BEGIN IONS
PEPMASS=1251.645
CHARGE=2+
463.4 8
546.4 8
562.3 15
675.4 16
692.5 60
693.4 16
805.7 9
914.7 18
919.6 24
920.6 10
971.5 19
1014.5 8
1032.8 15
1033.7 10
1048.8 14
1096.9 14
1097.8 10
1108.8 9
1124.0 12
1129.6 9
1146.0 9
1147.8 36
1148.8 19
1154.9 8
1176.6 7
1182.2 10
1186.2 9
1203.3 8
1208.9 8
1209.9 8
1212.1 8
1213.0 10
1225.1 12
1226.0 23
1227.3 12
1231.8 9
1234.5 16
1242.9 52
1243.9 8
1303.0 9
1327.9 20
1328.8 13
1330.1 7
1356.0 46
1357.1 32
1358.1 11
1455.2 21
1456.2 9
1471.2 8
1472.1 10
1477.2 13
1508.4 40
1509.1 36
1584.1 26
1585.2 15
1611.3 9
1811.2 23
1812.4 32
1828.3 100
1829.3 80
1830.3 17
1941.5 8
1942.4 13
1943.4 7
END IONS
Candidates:
- DEW(diox)VLPFEVIPIINIPEFGDK - 0.80
Ions assigned: 463.4 is b3; 562.3 is b4; 675.4 is b5; 692.5 is y6; 693.4 is y6 iso1; 805.7 is y7; 914.7 is y16^2; 919.6 is y8 or b7; 971.5 is y17^2; 1032.8 is y9; 1033.7 is y9 iso1; 1048.8 is b8; 1147.8 is b9; 1148.8 is b9 iso1; 1226.0 is y11-NH3; 1356.0 is y12; 1357.1 is y12 iso1; 1455.2 is y13; 1456.2 is y13 iso1; 1584.1 is y14; 1585.2 is y14 iso1; 1811.2 is b15; 1812.4 is b15 iso1; 1828.3 is y16; 1829.3 is y16 iso1

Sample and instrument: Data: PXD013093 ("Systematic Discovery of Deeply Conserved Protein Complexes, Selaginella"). Sample from Selaginella moellendorffii. Experimental condition: run type: fraction series; material: green tissue; extract: native protein extract, size exclusion chromatography; fraction: SEC fraction 20. Enzyme used for proteolysis: trypsin. The mass spectrometer was Orbitrap Fusion Lumos. Expect fragment mass errors of up to 0.5 m/z.